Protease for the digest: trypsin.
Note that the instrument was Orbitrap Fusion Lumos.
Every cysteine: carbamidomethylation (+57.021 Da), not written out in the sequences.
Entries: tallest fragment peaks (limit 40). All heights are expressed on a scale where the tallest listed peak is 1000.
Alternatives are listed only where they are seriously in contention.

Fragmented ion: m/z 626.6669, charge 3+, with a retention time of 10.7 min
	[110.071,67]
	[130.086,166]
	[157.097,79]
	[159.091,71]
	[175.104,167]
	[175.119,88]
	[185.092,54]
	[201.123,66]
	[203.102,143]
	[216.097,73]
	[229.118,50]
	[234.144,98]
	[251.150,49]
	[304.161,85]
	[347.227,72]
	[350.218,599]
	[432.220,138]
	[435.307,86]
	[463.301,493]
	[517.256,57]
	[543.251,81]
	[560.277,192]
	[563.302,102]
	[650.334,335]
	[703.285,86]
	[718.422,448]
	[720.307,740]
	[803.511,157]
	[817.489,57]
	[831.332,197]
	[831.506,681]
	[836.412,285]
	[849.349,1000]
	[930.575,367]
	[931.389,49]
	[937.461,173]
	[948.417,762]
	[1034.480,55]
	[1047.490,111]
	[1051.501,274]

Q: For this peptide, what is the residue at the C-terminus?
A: Arginine, R.

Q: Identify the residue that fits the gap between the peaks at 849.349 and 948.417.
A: gap=99.068; residue=valine (V); residue mass=99.068

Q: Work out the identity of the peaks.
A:
y1 +R: 175.12
y2 +E: 304.16
y3 +Q: 432.22
y4 +Q: 560.28
y5 +C: 720.31
y6 +E: 849.35
y7 +V: 948.42
y8 +V: 1047.49
b3 +LVH: 350.22
b4 +I: 463.30
b7 +PTG: 718.42
b8 +L: 831.51
b9 +V: 930.58
y4-NH3: 543.25
y5-NH3: 703.29
y6-H2O: 831.33
y7-NH3: 931.39
a4: 435.31
a8: 803.51
int VE-CO: 201.12
int VE: 229.12
int HI: 251.15
H immonium: 110.07

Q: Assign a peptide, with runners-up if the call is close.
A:
* LVHIPTGLVVECQQER, probability 0.99

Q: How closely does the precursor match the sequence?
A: Against the calculated m/z of 626.6682, the error is -2.2 ppm.

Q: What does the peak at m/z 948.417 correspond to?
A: Ion: y7. m/z: 948.417. Corresponds to the last 7 residues (VECQQER), charge 1+.